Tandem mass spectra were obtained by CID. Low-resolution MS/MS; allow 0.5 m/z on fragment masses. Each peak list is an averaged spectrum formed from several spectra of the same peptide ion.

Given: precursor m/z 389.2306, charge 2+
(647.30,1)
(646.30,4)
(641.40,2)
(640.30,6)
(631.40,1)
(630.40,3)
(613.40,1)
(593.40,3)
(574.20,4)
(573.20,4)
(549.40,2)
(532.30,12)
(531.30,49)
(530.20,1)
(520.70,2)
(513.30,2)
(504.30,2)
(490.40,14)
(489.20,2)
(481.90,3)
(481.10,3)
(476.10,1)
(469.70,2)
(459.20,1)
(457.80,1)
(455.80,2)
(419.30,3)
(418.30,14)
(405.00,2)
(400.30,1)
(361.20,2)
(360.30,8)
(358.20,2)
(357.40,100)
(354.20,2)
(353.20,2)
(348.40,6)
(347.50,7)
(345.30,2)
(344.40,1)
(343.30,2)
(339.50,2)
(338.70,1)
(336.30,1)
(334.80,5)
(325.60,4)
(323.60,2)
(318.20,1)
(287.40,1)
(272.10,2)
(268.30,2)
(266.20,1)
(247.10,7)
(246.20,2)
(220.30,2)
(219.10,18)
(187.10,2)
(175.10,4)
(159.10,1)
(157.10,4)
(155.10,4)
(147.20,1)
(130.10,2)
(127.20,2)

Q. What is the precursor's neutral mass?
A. Using (m/z − 1.00728) × 2, the mass is 776.447 Da.

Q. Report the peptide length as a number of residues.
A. 7 amino acid residues.

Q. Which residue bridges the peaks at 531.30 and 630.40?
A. The two peaks differ by 99.10; this matches valine (V), residue mass 99.07.

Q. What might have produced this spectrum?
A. M(+15.99)VIATVK
ID confidence: firm

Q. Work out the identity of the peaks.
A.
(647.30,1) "?"
(646.30,4) "?"
(641.40,2) "?"
(640.30,6) "?"
(631.40,1) "?"
(630.40,3) "y6"
(613.40,1) "?"
(593.40,3) "?"
(574.20,4) "?"
(573.20,4) "?"
(549.40,2) "?"
(532.30,12) "b5"
(531.30,49) "y5"
(530.20,1) "?"
(520.70,2) "?"
(513.30,2) "?"
(504.30,2) "?"
(490.40,14) "?"
(489.20,2) "?"
(481.90,3) "?"
(481.10,3) "?"
(476.10,1) "?"
(469.70,2) "?"
(459.20,1) "?"
(457.80,1) "?"
(455.80,2) "?"
(419.30,3) "y4 iso1"
(418.30,14) "y4"
(405.00,2) "?"
(400.30,1) "?"
(361.20,2) "b3 iso1"
(360.30,8) "b3"
(358.20,2) "?"
(357.40,100) "?"
(354.20,2) "?"
(353.20,2) "?"
(348.40,6) "?"
(347.50,7) "?"
(345.30,2) "?"
(344.40,1) "?"
(343.30,2) "?"
(339.50,2) "?"
(338.70,1) "?"
(336.30,1) "?"
(334.80,5) "?"
(325.60,4) "?"
(323.60,2) "?"
(318.20,1) "?"
(287.40,1) "?"
(272.10,2) "?"
(268.30,2) "?"
(266.20,1) "?"
(247.10,7) "b2"
(246.20,2) "?"
(220.30,2) "?"
(219.10,18) "a2"
(187.10,2) "?"
(175.10,4) "?"
(159.10,1) "?"
(157.10,4) "?"
(155.10,4) "?"
(147.20,1) "?"
(130.10,2) "?"
(127.20,2) "?"

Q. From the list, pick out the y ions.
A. y4, y5 and y6.

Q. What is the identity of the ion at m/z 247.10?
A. m/z: 247.10 | Ion: b2 | Description: the first 2 residues (MV), charge 1+

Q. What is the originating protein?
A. Methionine synthase (metH, P13009), residues 749 to 755.